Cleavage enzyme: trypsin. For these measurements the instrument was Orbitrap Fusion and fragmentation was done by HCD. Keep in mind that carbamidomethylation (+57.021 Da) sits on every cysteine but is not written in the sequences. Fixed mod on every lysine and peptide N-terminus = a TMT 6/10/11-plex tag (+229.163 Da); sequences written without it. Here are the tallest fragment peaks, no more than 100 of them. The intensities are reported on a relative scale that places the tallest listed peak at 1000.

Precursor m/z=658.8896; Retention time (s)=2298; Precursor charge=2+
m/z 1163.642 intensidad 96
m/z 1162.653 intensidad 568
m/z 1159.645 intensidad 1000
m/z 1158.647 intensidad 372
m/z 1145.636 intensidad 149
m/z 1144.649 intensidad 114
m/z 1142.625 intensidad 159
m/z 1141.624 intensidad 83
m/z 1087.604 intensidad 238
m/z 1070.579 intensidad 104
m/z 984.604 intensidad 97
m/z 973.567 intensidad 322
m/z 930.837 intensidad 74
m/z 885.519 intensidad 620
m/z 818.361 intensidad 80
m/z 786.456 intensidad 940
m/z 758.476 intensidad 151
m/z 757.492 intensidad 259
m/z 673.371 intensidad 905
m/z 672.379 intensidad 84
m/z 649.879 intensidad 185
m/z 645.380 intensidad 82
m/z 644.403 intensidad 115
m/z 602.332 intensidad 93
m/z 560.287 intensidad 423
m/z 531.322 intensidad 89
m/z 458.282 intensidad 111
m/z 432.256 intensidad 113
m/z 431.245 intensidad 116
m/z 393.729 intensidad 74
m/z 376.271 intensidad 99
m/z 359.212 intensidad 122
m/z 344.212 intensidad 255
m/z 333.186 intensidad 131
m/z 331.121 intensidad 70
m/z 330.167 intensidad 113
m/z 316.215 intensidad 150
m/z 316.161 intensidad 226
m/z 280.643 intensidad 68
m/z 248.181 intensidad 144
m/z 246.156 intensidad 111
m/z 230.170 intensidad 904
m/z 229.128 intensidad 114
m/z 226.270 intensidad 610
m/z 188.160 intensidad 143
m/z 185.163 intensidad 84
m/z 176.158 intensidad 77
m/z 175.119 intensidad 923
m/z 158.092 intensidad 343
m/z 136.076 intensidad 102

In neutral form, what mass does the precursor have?
1315.765 Da; that is (m/z − 1.00728) times 2.

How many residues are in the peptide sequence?
10 amino acid residues.

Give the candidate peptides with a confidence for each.
NSELLVVSAR (0.99)

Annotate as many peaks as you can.
175.119  y1
246.156  y2
333.186  y3
432.256  y4
531.322  y5
644.403  y6
757.492  y7
973.567  y9
344.212  b1
431.245  b2
560.287  b3
673.371  b4
786.456  b5
885.519  b6
158.092  y1-17
229.128  y2-17
316.161  y3-17
316.215  a1
645.380  a4
649.879  precursor-18^2
330.167  internal SEL
230.170  cleaved tag

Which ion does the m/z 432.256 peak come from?
The peak at m/z 432.256 is y4: the last 4 residues (VSAR), charge 1+.